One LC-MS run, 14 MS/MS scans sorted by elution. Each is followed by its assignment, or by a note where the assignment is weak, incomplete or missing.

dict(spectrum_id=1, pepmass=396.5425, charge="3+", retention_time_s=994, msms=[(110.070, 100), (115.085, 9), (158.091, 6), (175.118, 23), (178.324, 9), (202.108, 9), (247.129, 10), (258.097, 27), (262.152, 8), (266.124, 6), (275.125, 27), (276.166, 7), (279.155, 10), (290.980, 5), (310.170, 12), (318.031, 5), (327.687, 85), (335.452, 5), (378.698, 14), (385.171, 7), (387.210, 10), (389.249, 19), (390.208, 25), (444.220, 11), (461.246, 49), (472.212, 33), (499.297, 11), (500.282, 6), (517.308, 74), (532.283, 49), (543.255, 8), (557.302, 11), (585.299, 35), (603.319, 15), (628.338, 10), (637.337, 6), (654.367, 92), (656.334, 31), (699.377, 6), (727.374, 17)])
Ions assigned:
158.091 y1-NH3
175.118 y1
262.152 y2
390.208 y3
444.220 y4-NH3
461.246 y4
472.212 b4
532.283 y5
557.302 a5
585.299 b5
603.319 y6
628.338 a6
656.334 b6
699.377 y7-NH3
727.374 b7
Interpretation: GREELAAAQSR
Confidence: firm
Not ruled out: none found

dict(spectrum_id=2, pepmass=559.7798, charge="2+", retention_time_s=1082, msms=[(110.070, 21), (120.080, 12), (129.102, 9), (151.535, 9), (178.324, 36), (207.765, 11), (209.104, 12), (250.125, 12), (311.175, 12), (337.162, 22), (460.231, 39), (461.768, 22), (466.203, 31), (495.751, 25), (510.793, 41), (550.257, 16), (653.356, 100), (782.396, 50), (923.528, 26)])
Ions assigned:
110.070 H immonium
209.104 AH internal
337.162 b4
460.231 y7²⁺
466.203 b5
495.751 y8²⁺
653.356 y5
782.396 y6
Interpretation: GAAHEPHMLR
Confidence: good
Not ruled out: none found

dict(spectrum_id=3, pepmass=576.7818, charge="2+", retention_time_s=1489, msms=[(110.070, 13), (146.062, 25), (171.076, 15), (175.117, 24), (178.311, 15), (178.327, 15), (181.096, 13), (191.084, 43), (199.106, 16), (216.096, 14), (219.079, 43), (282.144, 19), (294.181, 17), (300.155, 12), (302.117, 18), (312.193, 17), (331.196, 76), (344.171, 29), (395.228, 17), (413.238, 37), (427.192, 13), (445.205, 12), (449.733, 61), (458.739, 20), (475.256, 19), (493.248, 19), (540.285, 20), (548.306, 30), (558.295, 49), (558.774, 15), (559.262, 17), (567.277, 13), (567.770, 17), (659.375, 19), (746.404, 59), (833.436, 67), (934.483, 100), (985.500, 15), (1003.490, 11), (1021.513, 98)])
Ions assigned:
191.084 a2
216.096 TN internal
219.079 b2
302.117 b3-H2O
331.196 y3
458.739 y9-H2O²⁺
567.770 p-H2O²⁺
659.375 y6
746.404 y7
833.436 y8
934.483 y9
1021.513 y10
Interpretation: MSTSSTNLPSK
Confidence: good
Not ruled out: none found

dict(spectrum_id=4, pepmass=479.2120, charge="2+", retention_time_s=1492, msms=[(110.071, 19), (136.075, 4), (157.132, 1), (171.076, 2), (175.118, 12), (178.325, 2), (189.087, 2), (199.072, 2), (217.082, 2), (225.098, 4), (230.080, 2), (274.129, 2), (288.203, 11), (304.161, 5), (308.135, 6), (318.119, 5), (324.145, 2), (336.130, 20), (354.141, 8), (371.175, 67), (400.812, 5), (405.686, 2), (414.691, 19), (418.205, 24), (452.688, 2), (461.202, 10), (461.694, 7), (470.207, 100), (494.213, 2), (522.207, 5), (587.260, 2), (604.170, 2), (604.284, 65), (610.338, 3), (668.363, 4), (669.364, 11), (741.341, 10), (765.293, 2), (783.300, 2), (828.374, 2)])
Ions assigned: none
Interpretation: not identified

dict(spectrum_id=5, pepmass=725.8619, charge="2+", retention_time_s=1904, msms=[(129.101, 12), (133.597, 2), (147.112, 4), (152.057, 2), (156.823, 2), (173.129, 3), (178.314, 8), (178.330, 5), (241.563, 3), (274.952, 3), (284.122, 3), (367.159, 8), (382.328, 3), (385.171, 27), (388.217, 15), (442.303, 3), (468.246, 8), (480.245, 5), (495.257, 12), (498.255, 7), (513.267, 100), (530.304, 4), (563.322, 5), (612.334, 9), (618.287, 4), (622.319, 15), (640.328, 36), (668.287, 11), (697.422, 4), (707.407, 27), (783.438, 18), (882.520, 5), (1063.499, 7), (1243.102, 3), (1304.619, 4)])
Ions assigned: none
Interpretation: no reliable match

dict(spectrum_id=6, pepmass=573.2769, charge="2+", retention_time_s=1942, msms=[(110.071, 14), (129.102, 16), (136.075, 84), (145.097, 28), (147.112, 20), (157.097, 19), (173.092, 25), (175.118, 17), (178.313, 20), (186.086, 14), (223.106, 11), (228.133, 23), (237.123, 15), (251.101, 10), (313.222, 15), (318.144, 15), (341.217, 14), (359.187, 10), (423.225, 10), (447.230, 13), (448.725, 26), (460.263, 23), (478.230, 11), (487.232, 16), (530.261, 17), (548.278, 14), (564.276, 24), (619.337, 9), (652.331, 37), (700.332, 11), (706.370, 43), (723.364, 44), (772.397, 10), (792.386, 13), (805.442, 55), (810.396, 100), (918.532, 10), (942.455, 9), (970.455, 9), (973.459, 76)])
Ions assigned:
129.102 y1-H2O
136.075 Y immonium
145.097 a2
147.112 y1
173.092 b2
223.106 YS-CO internal
251.101 YS internal
318.144 b3-H2O
423.225 y3
478.230 y8-H2O²⁺
487.232 y8²⁺
564.276 p-H2O²⁺
652.331 y5
723.364 y6
792.386 y7-H2O
810.396 y7
973.459 y8
Interpretation: ATYSATQFEK
Confidence: good
Not ruled out: none found

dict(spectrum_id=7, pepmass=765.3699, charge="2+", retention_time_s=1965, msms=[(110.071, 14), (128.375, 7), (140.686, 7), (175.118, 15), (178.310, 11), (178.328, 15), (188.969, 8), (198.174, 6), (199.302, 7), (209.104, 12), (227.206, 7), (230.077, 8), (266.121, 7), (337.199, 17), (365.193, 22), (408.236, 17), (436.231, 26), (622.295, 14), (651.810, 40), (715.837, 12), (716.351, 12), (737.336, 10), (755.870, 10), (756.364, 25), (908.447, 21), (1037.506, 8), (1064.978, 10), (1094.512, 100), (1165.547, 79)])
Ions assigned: none
Interpretation: unidentified

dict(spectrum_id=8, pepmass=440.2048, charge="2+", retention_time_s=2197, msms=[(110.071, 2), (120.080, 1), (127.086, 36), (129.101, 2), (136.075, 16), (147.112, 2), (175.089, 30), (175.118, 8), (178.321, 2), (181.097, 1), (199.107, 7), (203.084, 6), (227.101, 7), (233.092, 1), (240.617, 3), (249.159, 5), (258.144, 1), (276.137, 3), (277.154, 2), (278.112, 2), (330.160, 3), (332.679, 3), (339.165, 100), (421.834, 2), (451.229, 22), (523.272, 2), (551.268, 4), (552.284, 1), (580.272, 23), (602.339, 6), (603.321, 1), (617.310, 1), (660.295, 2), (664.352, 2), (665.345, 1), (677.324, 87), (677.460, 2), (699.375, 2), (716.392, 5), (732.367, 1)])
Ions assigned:
120.080 F immonium
175.089 a2
175.118 y1
199.107 PE-CO internal
203.084 b2
227.101 PE internal
330.160 y5-H2O²⁺
339.165 y5²⁺
451.229 y3
580.272 y4
660.295 y5-NH3
677.324 y5
Interpretation: AMPEFER
Confidence: fair
Not ruled out: none found

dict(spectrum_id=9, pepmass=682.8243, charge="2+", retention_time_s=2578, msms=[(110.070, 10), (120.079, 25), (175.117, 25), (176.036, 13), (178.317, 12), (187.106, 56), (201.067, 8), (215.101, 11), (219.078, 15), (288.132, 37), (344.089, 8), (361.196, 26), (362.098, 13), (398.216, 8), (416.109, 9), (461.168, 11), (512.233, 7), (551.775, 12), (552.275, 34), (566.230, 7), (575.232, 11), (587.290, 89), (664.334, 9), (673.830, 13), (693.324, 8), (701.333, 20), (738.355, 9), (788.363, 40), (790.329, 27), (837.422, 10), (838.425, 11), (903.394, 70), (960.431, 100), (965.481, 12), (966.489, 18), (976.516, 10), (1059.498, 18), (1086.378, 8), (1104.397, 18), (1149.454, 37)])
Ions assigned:
120.079 F immonium
175.117 y1
288.132 b3-H2O
673.830 p-H2O²⁺
790.329 y6
960.431 y8
1059.498 y9
Interpretation: GTFVGLNEENER
Confidence: fair
Not ruled out: none found

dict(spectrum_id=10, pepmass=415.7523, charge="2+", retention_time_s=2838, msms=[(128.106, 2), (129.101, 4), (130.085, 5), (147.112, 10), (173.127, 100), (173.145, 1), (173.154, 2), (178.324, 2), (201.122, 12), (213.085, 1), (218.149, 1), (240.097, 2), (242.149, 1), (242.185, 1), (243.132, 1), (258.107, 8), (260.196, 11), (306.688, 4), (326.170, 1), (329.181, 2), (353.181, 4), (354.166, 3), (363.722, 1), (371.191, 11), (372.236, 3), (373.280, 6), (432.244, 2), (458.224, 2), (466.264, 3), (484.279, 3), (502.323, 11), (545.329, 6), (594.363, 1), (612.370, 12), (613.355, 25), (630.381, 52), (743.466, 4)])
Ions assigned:
129.101 y1-H2O
130.085 y1-NH3
147.112 y1
173.127 a2
201.122 b2
240.097 QE-H2O internal
242.149 LQ internal
242.185 y2-H2O
243.132 EI internal
258.107 QE internal
260.196 y2
306.688 y5-H2O²⁺
329.181 b3
353.181 LQE-H2O internal
363.722 y6-NH3²⁺
371.191 LQE internal
372.236 y6²⁺
373.280 y3
458.224 b4
484.279 LQEI internal
502.323 y4
612.370 y5-H2O
613.355 y5-NH3
630.381 y5
743.466 y6
Interpretation: SLQEILK
Confidence: good
Not ruled out: none found

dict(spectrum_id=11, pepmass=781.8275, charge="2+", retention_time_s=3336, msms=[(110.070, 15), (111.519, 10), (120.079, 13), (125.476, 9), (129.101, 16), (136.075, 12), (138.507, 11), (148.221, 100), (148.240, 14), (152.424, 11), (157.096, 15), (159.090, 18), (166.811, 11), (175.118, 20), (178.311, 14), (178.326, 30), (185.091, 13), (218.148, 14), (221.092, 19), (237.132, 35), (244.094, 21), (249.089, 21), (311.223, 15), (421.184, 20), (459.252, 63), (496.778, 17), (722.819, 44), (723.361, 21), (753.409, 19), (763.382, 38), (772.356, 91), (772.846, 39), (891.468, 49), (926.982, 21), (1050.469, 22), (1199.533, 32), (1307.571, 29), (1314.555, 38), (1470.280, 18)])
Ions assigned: none
Interpretation: unidentified

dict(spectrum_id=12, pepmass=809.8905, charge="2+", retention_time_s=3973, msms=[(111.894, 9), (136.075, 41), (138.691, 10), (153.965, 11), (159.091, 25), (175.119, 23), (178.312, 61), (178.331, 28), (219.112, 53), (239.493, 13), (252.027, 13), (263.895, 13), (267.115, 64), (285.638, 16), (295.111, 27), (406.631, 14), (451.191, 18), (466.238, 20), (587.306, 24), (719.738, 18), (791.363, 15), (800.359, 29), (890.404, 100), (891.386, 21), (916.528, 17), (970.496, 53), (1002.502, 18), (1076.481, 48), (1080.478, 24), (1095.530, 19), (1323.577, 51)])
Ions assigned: none
Interpretation: not identified

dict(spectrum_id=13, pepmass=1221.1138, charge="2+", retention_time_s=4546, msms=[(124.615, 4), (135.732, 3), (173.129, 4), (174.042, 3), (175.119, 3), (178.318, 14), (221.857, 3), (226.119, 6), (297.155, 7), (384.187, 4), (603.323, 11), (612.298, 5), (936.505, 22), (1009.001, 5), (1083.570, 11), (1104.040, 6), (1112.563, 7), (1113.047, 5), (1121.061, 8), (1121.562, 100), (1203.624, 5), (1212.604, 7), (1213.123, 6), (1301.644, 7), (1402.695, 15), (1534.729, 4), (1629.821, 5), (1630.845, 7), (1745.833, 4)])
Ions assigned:
173.129 a2
175.119 y1
297.155 PQA internal
384.187 PQAS internal
603.323 y6
612.298 PQASID internal
936.505 y9
1083.570 y10
1121.061 y21²⁺
1212.604 p-NH3²⁺
1301.644 y12
1402.695 y13
1629.821 y15
Interpretation: TVPQASIDQVTSMFPHVSQAAAR
Confidence: good
Not ruled out: none found

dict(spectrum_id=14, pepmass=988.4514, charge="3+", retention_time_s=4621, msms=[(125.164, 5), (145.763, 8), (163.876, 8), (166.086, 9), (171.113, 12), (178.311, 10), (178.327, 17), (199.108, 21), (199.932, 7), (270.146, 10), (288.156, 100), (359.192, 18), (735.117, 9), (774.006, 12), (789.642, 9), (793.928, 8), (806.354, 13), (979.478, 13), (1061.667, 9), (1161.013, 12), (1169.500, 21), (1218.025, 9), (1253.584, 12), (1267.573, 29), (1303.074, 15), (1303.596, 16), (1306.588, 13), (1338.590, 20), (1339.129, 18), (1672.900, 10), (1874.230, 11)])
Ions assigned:
171.113 VA internal
199.108 PT internal
270.146 y3-H2O
288.156 y3
359.192 y4
1169.500 b20²⁺
1218.025 b21²⁺
1267.573 b22²⁺
1303.074 b23²⁺
1338.590 b24²⁺
Interpretation: VMM[+15.9949]YSEILDFHHIDSEETSGPVAAPTA
Confidence: speculative
Not ruled out: VM[+15.9949]MYSEILDFHHIDSEETSGPVAAPTA - speculative
The fragments leave the site open.

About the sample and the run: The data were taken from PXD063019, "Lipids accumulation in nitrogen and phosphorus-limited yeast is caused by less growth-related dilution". Species in the dataset: Yarrowia lipolytica and Rhodotorula toruloides. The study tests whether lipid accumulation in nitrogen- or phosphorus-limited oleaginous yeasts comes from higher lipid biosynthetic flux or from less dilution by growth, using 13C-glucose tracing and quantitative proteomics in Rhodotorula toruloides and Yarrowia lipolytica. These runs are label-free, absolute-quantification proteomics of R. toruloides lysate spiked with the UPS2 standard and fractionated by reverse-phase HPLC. Sample details: strain: IFO0880; material: cells; method: label-free data-dependent acquisition, Orbitrap Fusion Lumos. Digestion was done with trypsin. Fragmentation type: HCD.